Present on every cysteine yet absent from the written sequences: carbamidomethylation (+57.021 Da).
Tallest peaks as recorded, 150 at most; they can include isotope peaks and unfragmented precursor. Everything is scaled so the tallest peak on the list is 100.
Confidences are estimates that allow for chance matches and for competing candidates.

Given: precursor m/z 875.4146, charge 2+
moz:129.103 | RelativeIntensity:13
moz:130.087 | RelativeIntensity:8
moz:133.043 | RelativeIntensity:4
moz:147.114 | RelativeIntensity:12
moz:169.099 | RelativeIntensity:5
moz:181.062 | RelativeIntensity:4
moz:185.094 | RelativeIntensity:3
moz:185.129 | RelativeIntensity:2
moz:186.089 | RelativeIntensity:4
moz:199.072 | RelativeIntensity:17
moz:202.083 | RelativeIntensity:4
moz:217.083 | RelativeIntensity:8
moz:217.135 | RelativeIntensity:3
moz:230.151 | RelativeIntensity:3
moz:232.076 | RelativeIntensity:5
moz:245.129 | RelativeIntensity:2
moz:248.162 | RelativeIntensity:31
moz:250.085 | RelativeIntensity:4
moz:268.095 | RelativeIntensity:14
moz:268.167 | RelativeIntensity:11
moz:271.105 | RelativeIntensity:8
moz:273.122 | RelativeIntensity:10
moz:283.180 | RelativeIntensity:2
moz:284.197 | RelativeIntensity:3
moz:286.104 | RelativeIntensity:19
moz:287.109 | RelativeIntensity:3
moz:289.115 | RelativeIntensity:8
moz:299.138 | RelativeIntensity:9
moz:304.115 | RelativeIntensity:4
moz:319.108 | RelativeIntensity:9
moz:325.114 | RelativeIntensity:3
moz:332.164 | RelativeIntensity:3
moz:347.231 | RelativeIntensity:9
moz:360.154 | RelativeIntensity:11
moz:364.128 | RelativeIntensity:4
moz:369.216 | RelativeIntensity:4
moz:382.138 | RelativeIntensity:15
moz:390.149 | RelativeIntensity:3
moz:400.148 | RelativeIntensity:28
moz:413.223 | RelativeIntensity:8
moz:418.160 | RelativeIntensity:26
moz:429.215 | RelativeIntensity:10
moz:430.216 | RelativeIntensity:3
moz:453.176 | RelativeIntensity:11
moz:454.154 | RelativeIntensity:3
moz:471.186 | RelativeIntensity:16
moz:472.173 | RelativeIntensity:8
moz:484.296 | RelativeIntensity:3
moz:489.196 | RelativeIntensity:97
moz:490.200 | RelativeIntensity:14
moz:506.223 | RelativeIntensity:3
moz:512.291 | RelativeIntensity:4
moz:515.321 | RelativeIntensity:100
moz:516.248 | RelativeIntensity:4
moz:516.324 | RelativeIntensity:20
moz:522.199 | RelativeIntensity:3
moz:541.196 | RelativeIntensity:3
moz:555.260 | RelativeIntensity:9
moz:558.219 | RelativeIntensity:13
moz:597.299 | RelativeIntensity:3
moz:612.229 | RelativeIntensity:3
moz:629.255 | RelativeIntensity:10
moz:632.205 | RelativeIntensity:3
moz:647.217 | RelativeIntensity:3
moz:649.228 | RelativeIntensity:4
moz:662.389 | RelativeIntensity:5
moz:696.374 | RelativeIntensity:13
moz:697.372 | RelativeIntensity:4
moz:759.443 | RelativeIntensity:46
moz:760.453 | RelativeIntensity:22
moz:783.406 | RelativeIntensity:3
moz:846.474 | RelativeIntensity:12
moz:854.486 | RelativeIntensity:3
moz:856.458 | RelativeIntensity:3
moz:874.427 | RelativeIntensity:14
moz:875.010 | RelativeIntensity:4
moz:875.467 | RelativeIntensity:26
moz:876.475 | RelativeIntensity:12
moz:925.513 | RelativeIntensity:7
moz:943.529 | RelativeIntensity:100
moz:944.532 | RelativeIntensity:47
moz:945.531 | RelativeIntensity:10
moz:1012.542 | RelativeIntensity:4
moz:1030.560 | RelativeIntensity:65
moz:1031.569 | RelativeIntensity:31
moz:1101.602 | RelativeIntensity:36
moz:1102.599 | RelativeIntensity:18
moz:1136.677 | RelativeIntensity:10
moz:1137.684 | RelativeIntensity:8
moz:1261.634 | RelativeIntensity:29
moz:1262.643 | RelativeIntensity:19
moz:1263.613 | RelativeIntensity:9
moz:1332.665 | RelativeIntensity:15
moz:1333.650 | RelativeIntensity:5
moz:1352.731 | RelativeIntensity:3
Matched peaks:
y1 +K 147.114
y2 +T 248.162
y3 +V 347.231
y5 +PA 515.321
y6 +F 662.389
y7 +P 759.443
y8 +S 846.474
y9 +P 943.529
y10 +S 1030.560
y11 +A 1101.602
y12 +C 1261.634
y13 +A 1332.665
b2 +[+42.0106]-SS 217.083
b3 +S 304.115
b4 +N 418.160
b5 +A 489.196
b6 +C 649.228
y1-H2O 129.103
y1-NH3 130.087
y2-H2O 230.151
y9-H2O 925.513
y10-H2O 1012.542
b2-H2O 199.072
b3-H2O 286.104
b4-H2O 400.148
b5-H2O 471.186
b5-NH3 472.173
b6-NH3 632.205
int PA 169.099
int SP 185.094
int NA 186.089
int SN 202.083
int PF-CO 217.135
int AC 232.076
int PF 245.129
int PAV 268.167
int SSN-H2O 271.105
int SNA 273.122
int SSN 289.115
int CAS 319.108
int SPF 332.164
int SSNA 360.154
int PAVT 369.216
int ACAS 390.149
int PFPA 413.223
int PSPF 429.215
int PFPAV 512.291
immonium C(cam) 133.043
b3-H2O 13C 287.109
int PSPF 13C 430.216
b5 13C 490.200
y5 13C 516.324
y7 13C 760.453
y9 13C 944.532
y9 13C2 945.531
y10 13C 1031.569
y11 13C 1102.599
y12 13C 1262.643
Candidate: [+42.0106]-SSSNACASPSPFPAVTK 99%
PTMs: acetylation on the N-terminus
Formula: C74H116N20O27S
Explained intensity: 81%
Precursor neutral mass: 1748.815 Da
Order taken from the database: S1-S2, P13-A14

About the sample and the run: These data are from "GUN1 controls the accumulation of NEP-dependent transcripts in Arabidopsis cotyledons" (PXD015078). The sample material stems from Arabidopsis thaliana. Sample conditions: strain: Col-0; genotype: wild type; material: seedlings (cotyledons); treatment: lincomycin; time: 6 days after sowing; extract: soluble protein fraction. Enzymatic digestion was performed using trypsin. Analysis was carried out on Q Exactive.